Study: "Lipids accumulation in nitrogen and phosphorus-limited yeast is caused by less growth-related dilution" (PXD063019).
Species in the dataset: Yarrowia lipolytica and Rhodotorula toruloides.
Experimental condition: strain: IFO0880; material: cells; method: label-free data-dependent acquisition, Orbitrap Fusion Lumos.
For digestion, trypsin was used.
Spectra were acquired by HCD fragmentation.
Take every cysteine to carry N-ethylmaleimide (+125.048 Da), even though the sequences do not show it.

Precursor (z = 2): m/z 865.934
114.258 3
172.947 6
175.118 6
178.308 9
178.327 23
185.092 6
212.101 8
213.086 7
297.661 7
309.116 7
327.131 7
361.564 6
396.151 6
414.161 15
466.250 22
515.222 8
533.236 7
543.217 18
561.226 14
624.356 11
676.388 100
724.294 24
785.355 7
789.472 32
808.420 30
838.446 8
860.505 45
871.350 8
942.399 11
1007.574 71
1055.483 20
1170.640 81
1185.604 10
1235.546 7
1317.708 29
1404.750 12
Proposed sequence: DPNSFYFALPIGPHR (very strong, 99%)
Elemental formula: C82H115N21O21
Calculated monoisotopic mass: 1729.8576 Da
Intensity explained: 85%
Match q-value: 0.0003
Neutral mass: 1729.853 Da
Order not shown by the fragments: P10-I11, G12-H14
Ions assigned: y6 = 676.388; y10 = 1170.640; y9 = 1007.574; y8 = 860.505; y7 = 789.472; y14++ = 808.420; y11 = 1317.708; b6 = 724.294; y4 = 466.250; b9 = 1055.483; b5-H2O = 543.217; b4 = 414.161; b5 = 561.226; y12 = 1404.750; b8 = 942.399; b7 = 871.350; int. PN = 212.101; b2 = 213.086; a5 = 533.236; b3 = 327.131; b3-H2O = 309.116; y1 = 175.118; a2 = 185.092; b4-H2O = 396.151